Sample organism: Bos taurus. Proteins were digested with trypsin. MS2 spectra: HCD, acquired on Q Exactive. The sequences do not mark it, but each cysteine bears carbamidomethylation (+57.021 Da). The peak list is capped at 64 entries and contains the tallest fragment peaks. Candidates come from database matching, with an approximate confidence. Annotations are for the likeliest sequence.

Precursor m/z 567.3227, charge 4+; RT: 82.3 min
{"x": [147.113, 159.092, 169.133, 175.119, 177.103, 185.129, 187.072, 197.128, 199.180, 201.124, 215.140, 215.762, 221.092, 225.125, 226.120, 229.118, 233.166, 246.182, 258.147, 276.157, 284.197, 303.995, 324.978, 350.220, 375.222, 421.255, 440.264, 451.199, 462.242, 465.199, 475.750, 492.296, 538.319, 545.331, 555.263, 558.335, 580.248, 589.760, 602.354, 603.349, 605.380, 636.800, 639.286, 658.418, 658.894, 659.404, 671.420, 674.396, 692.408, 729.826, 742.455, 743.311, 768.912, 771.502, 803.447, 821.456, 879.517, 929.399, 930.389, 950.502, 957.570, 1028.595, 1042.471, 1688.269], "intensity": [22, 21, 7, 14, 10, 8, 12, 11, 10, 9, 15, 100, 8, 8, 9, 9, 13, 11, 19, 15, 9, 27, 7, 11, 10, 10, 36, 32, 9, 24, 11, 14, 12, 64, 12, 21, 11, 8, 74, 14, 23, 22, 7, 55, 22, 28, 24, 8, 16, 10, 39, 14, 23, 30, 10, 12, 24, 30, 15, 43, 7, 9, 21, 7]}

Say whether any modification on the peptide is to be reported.
No, none to report.

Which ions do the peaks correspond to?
{"y1": 175.12, "y5": 558.34, "y6": 671.42, "y7": 742.46, "y8": 879.52, "y8^2+": 440.26, "y10^2+": 538.32, "y12^2+": 602.35, "y13^2+": 658.89, "b3": 350.22, "b4": 421.26, "b5": 492.30, "b6": 605.38, "b7": 692.41, "b8": 821.46, "b9": 950.50, "b9^2+": 475.75, "b7-H2O": 674.40, "b8-H2O": 803.45, "internal AGP": 226.12}

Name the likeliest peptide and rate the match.
LVHAALSEELAGPVHALAIQAR [0.99]
Likely interfering peptide: YGEGHQAWIIGIVEK, 3+, precursor 567.30. Ions: y1 147.11, b2 221.09, y2 276.16, y3 375.22, y5 545.33, y6 658.42, b7 743.31, y7 771.50, b9 1042.47